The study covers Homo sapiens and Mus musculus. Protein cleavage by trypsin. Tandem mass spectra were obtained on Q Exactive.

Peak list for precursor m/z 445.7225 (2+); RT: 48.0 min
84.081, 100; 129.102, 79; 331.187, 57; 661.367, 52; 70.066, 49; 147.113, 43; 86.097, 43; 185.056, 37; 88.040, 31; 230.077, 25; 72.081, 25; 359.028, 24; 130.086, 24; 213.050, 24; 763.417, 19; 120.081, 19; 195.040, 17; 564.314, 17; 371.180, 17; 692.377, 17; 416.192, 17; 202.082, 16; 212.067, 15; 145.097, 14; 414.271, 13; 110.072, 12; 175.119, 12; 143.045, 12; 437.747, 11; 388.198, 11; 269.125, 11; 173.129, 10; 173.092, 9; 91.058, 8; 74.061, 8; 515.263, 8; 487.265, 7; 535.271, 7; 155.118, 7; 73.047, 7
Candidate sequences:
1. DNPGNFVK [90%]
Bond coverage: 3 of 7; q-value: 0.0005; Precursor neutral mass: 889.430 Da
Ions assigned: 147.113 [y(1)] | 564.314 [y(5)] | 661.367 [y(6)] | 331.187 [y(6)++] | 230.077 [b(2)] | 129.102 [y(1)-H2O] | 130.086 [y(1)-NH3] | 212.067 [b(2)-H2O] | 213.050 [b(2)-NH3] | 88.040 [a(1)] | 202.082 [a(2)] | 269.125 [internal-NPG] | 416.192 [internal-PGNF] | 515.263 [internal-PGNFV] | 70.066 [immonium P] | 72.081 [immonium V] | 84.081 [immonium K-NH3] | 120.081 [immonium F]